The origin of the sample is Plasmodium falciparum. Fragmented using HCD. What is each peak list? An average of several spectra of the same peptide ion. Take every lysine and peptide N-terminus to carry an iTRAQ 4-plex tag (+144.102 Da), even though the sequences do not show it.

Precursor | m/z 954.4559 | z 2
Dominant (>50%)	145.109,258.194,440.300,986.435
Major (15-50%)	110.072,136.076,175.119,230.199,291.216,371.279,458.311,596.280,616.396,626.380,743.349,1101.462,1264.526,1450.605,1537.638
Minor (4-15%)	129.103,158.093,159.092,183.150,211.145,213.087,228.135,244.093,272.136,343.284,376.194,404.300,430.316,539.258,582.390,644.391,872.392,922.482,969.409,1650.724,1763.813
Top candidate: LISWYDNEFGYSNR, 99%
Formula: C85[13C]3H122N21[15N]O26
Matched intensity: 87%
Bonds covered: 12 of 13
Peaks accounted for: 175.119 = y1 | 376.194 = y3 | 539.258 = y4 | 596.280 = y5 | 743.349 = y6 | 872.392 = y7 | 986.435 = y8 | 1101.462 = y9 | 1264.526 = y10 | 1450.605 = y11 | 1537.638 = y12 | 1650.724 = y13 | 258.194 = b1 | 371.279 = b2 | 458.311 = b3 | 644.391 = b4 | 922.482 = b6 | 158.093 = y1-NH3 | 272.136 = y2-NH3 | 969.409 = y8-NH3 | 440.300 = b3-H2O | 626.380 = b4-H2O | 230.199 = a1 | 343.284 = a2 | 430.316 = a3 | 616.396 = a4 | 244.093 = internal-NE | 136.076 = immonium Y | 159.092 = immonium W | 145.109 = whole tag